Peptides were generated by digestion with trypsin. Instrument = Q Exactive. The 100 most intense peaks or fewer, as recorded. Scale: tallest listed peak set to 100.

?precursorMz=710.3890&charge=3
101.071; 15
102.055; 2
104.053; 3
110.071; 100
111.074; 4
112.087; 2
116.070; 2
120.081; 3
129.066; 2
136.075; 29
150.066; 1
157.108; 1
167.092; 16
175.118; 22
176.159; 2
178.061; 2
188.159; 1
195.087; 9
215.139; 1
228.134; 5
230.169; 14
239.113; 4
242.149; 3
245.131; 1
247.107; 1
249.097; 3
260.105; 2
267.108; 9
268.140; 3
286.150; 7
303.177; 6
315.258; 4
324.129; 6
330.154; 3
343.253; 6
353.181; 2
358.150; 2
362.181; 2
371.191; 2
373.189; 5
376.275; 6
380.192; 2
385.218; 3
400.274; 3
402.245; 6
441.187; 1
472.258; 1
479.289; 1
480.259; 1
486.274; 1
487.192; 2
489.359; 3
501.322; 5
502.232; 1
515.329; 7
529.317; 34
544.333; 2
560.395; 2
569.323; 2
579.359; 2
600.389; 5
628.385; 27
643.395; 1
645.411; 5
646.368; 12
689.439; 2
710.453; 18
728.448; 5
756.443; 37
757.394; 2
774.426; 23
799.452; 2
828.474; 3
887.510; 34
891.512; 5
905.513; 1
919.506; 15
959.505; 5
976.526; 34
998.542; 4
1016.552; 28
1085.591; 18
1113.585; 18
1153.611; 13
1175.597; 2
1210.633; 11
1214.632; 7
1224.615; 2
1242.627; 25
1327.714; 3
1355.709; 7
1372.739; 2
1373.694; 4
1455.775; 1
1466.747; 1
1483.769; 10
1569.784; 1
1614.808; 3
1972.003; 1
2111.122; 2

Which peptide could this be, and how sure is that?
[TMT6plex]-IGEVQYGHEIQMLVQR [0.90]

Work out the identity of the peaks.
immonium Q = 101.071, immonium E = 102.055, immonium M = 104.053, immonium H = 110.071, immonium H iso1 = 111.074, immonium R-NH3 = 112.087, immonium Y = 136.075, y1-H2O = 157.108, internal GH-CO = 167.092, y1 = 175.118, internal GH = 195.087, internal VQ = 228.134, cleaved tag = 230.169, internal HE-CO = 239.113, internal IQ = 242.149, internal ML = 245.131, internal HE-H2O = 249.097, internal QM = 260.105, internal HE = 267.108, y2-NH3 = 286.150, y2 = 303.177, a1 = 315.258, internal GHE = 324.129, b1 = 343.253, internal EIQ-H2O = 353.181, internal YGH = 358.150, internal HEI-H2O = 362.181, internal EIQ = 371.191, internal IQM = 373.189, internal HEI = 380.192, y3-NH3 = 385.218, b2 = 400.274, y3 = 402.245, internal QMLV = 472.258, internal IQML = 486.274, internal YGHE = 487.192, a3 = 501.322, internal EIQM = 502.232, y4 = 515.329, b3 = 529.317, a4 = 600.389, b4 = 628.385, y5 = 646.368, a5 = 728.448, b5 = 756.443, y6-NH3 = 757.394, y6 = 774.426, y7 = 887.510, a6 = 891.512, b6 = 919.506, b7-NH3 = 959.505, b7 = 976.526, y8-H2O = 998.542, y8 = 1016.552, a8 = 1085.591, b8 = 1113.585, y9 = 1153.611, y10 = 1210.633, a9 = 1214.632, b9-H2O = 1224.615, b9 = 1242.627, a10 = 1327.714, b10 = 1355.709, y11 = 1373.694, a11 = 1455.775, b11-NH3 = 1466.747, b11 = 1483.769, b12 = 1614.808

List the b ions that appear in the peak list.
b1, b2, b3, b4, b5, b6, b7, b8, b9, b10, b11 and b12.

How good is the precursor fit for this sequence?
The calculated m/z is 710.3840, so the error is +7.0 ppm.

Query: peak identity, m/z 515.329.
The signal at m/z 515.329 corresponds to y4, namely the last 4 residues (LVQR), charge 1+.